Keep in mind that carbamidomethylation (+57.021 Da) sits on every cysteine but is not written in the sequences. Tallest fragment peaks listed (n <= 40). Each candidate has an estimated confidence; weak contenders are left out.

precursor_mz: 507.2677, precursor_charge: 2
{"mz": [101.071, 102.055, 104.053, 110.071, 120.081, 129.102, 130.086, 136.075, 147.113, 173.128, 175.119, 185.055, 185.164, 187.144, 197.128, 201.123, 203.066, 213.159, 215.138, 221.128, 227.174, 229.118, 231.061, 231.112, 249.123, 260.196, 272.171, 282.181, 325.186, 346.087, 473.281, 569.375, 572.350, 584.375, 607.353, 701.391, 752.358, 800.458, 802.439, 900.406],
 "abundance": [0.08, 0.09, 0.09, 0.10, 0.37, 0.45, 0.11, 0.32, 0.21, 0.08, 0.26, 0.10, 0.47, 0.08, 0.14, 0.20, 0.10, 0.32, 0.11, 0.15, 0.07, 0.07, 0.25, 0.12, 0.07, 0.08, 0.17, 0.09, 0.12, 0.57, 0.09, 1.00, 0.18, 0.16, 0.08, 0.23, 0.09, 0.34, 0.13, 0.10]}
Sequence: DDDVPLAIR
Confidence: very high
Alternative assignments: none in contention
Modified residues: none
Chemical formula: C43H72N12O16
Monoisotopic mass: 1012.5189 Da
Precursor error: +1.9 ppm
Explained intensity: 29%
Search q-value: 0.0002
Protein match: Bifunctional 3'-phosphoadenosine 5'-phosphosulfate synthase-like (LOC116301877, A0A6P8IJ58)
Neutral mass: 1012.521 Da
Order taken from the database: P5-I8
Ion assignments: y1 175.119, y5 569.375, b2 231.061, b3 346.087, a2 203.066, int. PLA 282.181

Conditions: Taxon: Actinia fragacea. Sample conditions: material: nematocysts; extract: SDT buffer protein extract, trypsin digest. Proteins were digested with trypsin. The mass spectrometer used for acquisition was Q Exactive HF.